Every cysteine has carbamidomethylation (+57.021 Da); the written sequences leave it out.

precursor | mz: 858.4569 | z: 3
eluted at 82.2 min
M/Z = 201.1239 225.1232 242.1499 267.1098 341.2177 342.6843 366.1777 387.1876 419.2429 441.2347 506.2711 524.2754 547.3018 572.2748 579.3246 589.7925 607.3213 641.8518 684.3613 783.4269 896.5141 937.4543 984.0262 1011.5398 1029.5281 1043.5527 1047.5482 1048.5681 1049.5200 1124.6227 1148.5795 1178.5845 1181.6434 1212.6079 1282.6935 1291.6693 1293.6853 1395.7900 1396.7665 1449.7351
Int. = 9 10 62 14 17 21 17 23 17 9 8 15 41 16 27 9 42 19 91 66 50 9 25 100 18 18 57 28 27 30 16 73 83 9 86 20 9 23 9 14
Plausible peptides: {"LQVEHPITEMITGIDIVHQMLR": "very strong, 99%"}
Precursor mass error: -0.7 ppm; Share of listed intensity explained: 89%; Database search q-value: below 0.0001; From protein: Propionyl-CoA carboxylase alpha chain, mitochondrial (DPMN_138067, A0A9D4JEA1); Protein's organism: Dreissena polymorpha; Order not shown by the fragments: L1-Q2, E4-H5, P6-E9, M20-R22
Annotated peaks:
1011.54	y8
684.36	y5
1282.69	y11
1181.64	y10
1178.58	b10
783.43	y6
242.15	b2
1047.55	b9
896.51	y7
607.32	b5
547.30	y4
1124.62	y9
579.32	a5
984.03	y17^2
387.19	int TGID
342.68	y5^2
1291.67	b11
641.85	y11^2
1043.55	y18-18^2
1029.53	b9-18
366.18	int VEH
341.22	b3
419.24	y3
572.27	int PITEM
524.28	b9^2
1449.74	b13
267.11	int EH
225.12	b2-17
441.23	int PITE
589.79	b10^2
506.27	y8^2

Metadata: Sample origin: Dreissena polymorpha. Proteolysis: trypsin. Run on Q Exactive.